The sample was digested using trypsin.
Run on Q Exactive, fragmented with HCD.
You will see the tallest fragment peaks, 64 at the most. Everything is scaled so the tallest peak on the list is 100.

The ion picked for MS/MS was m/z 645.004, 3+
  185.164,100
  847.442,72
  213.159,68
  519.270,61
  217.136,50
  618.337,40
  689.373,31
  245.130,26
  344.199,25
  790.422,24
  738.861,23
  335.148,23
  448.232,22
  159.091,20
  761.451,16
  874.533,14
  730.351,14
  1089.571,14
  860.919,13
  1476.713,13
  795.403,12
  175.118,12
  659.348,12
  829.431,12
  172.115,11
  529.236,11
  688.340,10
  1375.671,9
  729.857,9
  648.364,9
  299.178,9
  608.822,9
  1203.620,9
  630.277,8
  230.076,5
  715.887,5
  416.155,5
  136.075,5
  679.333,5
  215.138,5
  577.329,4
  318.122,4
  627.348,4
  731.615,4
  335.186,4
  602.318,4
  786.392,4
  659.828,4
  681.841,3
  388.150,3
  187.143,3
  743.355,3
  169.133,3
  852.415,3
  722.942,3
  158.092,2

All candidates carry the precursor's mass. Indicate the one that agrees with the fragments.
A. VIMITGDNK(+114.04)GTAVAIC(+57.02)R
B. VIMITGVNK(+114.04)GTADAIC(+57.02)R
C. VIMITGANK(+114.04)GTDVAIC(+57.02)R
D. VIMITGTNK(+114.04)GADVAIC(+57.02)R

A, which is VIMITGDNK(+114.04)GTAVAIC(+57.02)R. Compare the matched b and y ions: 20 for A, 13 for B, 14 for C and 14 for D.

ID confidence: 0.99
Interpreted peaks:
- 175.118: y1
- 335.148: y2
- 448.232: y3
- 519.270: y4
- 618.337: y5
- 689.373: y6
- 790.422: y7
- 847.442: y8
- 1089.571: y9
- 1203.620: y10
- 602.318: y10^2
- 659.828: y11^2
- 1375.671: y12
- 688.340: y12^2
- 1476.713: y13
- 738.861: y13^2
- 795.403: y14^2
- 860.919: y15^2
- 213.159: b2
- 344.199: b3
- 158.092: y1-17
- 318.122: y2-17
- 829.431: y8-18
- 679.333: y12-18^2
- 729.857: y13-18^2
- 730.351: y13-17^2
- 786.392: y14-18^2
- 852.415: y15-17^2
- 185.164: a2
- 187.143: int IT-28
- 215.138: int IT
- 217.136: int IM-28
- 230.076: int DN
- 245.130: int IM
- 529.236: int GDNK(+114.04)